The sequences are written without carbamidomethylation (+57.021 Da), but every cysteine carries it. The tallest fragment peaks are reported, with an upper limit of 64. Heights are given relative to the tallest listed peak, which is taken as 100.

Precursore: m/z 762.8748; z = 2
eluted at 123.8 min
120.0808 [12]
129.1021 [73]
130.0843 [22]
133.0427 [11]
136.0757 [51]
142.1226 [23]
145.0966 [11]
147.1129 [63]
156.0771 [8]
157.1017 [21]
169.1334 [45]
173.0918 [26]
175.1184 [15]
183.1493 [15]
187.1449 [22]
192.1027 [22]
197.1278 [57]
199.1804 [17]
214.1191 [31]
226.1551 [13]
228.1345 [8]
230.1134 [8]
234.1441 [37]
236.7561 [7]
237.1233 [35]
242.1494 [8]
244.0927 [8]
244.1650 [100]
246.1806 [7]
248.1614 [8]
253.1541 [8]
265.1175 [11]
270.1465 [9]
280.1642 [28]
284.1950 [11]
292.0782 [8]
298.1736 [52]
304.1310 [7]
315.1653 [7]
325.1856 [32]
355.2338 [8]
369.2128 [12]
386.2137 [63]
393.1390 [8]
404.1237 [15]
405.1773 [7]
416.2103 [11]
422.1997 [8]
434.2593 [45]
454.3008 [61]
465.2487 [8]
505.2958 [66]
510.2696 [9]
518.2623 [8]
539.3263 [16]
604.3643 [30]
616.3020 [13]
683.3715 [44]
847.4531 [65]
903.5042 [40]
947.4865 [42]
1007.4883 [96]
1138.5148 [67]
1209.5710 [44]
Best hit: LTTAMCNEVASLSK
P(correct): 99%
Next best: none
Modifications: only the fixed ones; Chemical formula: C62H109N17O23S2; Theoretical neutral mass: 1523.7324 Da; Precursor mass error: +1.8 ppm; Cleavages seen: 9 of 13; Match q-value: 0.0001; Protein match: Protein NOXP20 (FAM114A1, Q8IWE2); Residues: 489-502; Neutral mass: 1523.735 Da; Order not shown by the fragments: L1-T3, N7-E8, S11-L12
Marked peaks:
120.0808 [12] "n/a"
129.1021 [73] "y1-H2O"
130.0843 [22] "y1-NH3"
133.0427 [11] "imm C(cam)"
136.0757 [51] "n/a"
142.1226 [23] "n/a"
145.0966 [11] "n/a"
147.1129 [63] "y1"
156.0771 [8] "n/a"
157.1017 [21] "n/a"
169.1334 [45] "n/a"
173.0918 [26] "n/a"
175.1184 [15] "n/a"
183.1493 [15] "n/a"
187.1449 [22] "a2"
192.1027 [22] "n/a"
197.1278 [57] "b2-H2O"
199.1804 [17] "n/a"
214.1191 [31] "n/a"
226.1551 [13] "n/a"
228.1345 [8] "n/a"
230.1134 [8] "n/a"
234.1441 [37] "y2"
236.7561 [7] "n/a"
237.1233 [35] "n/a"
242.1494 [8] "n/a"
244.0927 [8] "n/a"
244.1650 [100] "n/a"
246.1806 [7] "n/a"
248.1614 [8] "n/a"
253.1541 [8] "n/a"
265.1175 [11] "n/a"
270.1465 [9] "n/a"
280.1642 [28] "n/a"
284.1950 [11] "n/a"
292.0782 [8] "n/a"
298.1736 [52] "b3-H2O"
304.1310 [7] "int TAM"
315.1653 [7] "n/a"
325.1856 [32] "n/a"
355.2338 [8] "n/a"
369.2128 [12] "b4-H2O"
386.2137 [63] "n/a"
393.1390 [8] "n/a"
404.1237 [15] "int CNE"
405.1773 [7] "int TTAM"
416.2103 [11] "n/a"
422.1997 [8] "n/a"
434.2593 [45] "y4"
454.3008 [61] "n/a"
465.2487 [8] "n/a"
505.2958 [66] "y5"
510.2696 [9] "n/a"
518.2623 [8] "b5"
539.3263 [16] "n/a"
604.3643 [30] "y6"
616.3020 [13] "n/a"
683.3715 [44] "n/a"
847.4531 [65] "y8"
903.5042 [40] "n/a"
947.4865 [42] "n/a"
1007.4883 [96] "y9"
1138.5148 [67] "y10"
1209.5710 [44] "y11"

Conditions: Organism of origin: Homo sapiens. Proteolysis was carried out with trypsin. Measurements were performed with Q Exactive as the instrument.